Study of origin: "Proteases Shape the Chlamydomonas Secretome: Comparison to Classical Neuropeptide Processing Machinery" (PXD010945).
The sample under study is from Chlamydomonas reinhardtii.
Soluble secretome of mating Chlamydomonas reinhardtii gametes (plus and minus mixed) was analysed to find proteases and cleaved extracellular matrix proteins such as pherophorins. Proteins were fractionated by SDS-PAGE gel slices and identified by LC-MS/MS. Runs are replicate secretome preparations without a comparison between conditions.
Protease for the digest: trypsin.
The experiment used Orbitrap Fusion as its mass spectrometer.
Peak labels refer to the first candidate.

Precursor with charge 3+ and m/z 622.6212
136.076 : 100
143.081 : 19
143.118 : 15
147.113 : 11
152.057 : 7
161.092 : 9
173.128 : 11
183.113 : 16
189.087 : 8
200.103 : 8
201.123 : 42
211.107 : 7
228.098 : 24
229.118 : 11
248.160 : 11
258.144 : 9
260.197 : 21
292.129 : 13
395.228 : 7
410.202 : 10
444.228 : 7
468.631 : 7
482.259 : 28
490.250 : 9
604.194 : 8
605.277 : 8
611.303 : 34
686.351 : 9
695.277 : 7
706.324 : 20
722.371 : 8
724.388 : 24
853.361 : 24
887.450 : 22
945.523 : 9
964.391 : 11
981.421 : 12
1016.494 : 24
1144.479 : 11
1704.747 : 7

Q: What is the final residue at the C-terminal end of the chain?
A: Lysine, i.e. K.

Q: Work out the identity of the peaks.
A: [(147.113, "y1 +K"), (260.197, "y2 +L"), (490.250, "y4 +DD"), (605.277, "y5 +D"), (706.324, "y6 +T"), (853.361, "y7 +M(+15.99)"), (981.421, "y8 +Q"), (1144.479, "y9 +Y"), (189.087, "b2 +ST"), (722.371, "b7"), (964.391, "y8-NH3"), (228.098, "b3-H2O"), (161.092, "a2"), (173.128, "internal IS-CO"), (183.113, "internal IS-H2O"), (201.123, "internal IS"), (229.118, "internal DL"), (258.144, "internal GIS"), (292.129, "internal YQ"), (136.076, "imm Y")]

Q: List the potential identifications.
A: STGISLYYQM(+15.99)TDDDLK
Probability: 99%

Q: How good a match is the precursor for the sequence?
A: That is an error of +0.9 ppm, since the calculated m/z is 622.6206.